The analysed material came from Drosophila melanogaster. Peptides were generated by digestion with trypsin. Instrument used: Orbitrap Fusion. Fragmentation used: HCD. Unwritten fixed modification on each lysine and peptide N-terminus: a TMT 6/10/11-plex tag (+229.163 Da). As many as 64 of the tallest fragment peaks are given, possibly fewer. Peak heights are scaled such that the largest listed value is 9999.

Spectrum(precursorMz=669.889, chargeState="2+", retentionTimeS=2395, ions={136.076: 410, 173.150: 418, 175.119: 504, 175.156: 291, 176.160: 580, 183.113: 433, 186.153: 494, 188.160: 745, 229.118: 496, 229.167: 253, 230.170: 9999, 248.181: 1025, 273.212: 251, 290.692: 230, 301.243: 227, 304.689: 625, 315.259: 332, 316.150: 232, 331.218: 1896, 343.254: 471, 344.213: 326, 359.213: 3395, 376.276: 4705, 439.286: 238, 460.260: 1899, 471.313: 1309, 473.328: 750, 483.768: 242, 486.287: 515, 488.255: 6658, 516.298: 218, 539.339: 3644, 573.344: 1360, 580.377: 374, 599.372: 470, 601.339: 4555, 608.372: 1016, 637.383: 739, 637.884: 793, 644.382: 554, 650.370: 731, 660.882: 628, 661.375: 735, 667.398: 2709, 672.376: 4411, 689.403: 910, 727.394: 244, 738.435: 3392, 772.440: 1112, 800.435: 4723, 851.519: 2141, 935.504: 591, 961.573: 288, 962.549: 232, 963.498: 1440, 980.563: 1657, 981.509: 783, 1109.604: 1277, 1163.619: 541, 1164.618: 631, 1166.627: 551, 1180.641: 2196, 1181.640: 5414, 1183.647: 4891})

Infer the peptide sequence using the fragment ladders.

Converting the precursor at m/z 669.889 (2+) to neutral mass gives 1337.763 Da.

Start at 19.018 (water plus a proton) and follow the y series from the C-terminus:
y1 376.276: +357.258 = K(+229.16)
y2 539.339: +163.063 = Y
y3 667.398: +128.059 = Q
y4 738.435: +71.037 = A
y5 851.519: +113.084 = L/I
y6 980.563: +129.044 = E
Beyond the last y ion, up to the whole peptide (MH+): 358.21 = E with the terminal +229.16

b series | from N-terminus | start H+ (1.007):
b1 359.213: +358.206 = E with the terminal +229.16
b2 488.255: +129.042 = E
b3 601.339: +113.084 = L/I
b4 672.376: +71.037 = A
b5 800.435: +128.059 = Q
b6 963.498: +163.063 = Y
The gap from the last b ion to the whole peptide (MH+, less water) is 357.26, which corresponds to K(+229.16)

The peptide in the match is EELAQYK, at 1337.760 Da by calculation. The ladders do not distinguish L from I.

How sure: 0.99
Fragment assignments:
immonium Y	136.076
whole tag	230.170
a1	331.218
b1	359.213
y1	376.276
a2	460.260
b2	488.255
y2	539.339
a3	573.344
b3	601.339
a4	644.382
y3-NH3	650.370
prec-H2O++	660.882
prec-NH3++	661.375
y3	667.398
b4	672.376
y4	738.435
a5	772.440
b5	800.435
y5	851.519
a6	935.504
y6-H2O	962.549
b6	963.498
y6	980.563